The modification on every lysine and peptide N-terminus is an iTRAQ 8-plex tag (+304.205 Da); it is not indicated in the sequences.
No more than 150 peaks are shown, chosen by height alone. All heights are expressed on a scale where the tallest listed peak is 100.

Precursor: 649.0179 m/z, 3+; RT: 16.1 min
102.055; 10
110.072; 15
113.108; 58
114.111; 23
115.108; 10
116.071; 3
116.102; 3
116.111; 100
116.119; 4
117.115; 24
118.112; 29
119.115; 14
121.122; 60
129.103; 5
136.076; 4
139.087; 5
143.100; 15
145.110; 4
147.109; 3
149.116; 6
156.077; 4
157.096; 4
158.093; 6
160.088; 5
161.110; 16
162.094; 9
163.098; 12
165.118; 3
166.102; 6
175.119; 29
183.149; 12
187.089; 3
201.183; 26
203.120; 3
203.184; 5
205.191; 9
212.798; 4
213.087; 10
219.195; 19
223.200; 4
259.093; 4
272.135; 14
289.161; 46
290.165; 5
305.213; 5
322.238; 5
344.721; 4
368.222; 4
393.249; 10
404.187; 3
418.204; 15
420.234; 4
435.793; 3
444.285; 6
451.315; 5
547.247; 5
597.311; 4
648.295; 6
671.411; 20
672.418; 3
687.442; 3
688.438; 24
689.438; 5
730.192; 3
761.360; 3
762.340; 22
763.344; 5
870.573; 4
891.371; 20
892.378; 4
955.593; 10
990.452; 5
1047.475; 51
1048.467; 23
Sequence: RLNPIGVENTEENR (0.99)
Molecular formula: C74[13C]7H137N26[15N]O28
Monoisotopic mass: 1944.0332 Da
Error: -0.7 ppm
Matched intensity: 70%
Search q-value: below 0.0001
Protein: Fructose-bisphosphate aldolase (A0A3Q1ERN4)
Taxon: Acanthochromis polyacanthus
Measured neutral mass: 1944.032 Da
Peak labels:
- 102.06: imm(E)
- 113.11: reporter
- 114.11: reporter
- 115.11: reporter
- 116.10: reporter
- 116.11: reporter
- 116.12: reporter
- 117.12: reporter
- 118.11: reporter
- 119.12: reporter
- 121.12: reporter
- 129.10: int. GV-CO
- 157.10: int. GV
- 158.09: y1-NH3
- 175.12: y1
- 259.09: int. EE
- 272.14: y2-NH3
- 289.16: y2
- 290.17: y2 iso1
- 305.21: intact tag
- 344.72: b3^2
- 393.25: b4^2
- 418.20: y3
- 547.25: y4
- 671.41: b3-NH3
- 672.42: b3-NH3 iso1
- 688.44: b3
- 689.44: b3 iso1
- 762.34: y6
- 763.34: y6 iso1
- 891.37: y7
- 892.38: y7 iso1
- 955.59: b6
- 990.45: y8
- 1047.48: y9

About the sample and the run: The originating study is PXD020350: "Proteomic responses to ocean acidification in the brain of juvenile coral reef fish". organism=Acanthochromis polyacanthus. Conditions of this sample: material: whole brain; time: juvenile, 5 weeks old; extract: protein, tryptic peptides, SCX fractionated; mixed channels: control and elevated CO2 (short-term, long-term, inter-generational) for sensitive and tolerant parental phenotypes. The digest was prepared with trypsin. Mass spectrometer: Q Exactive HF.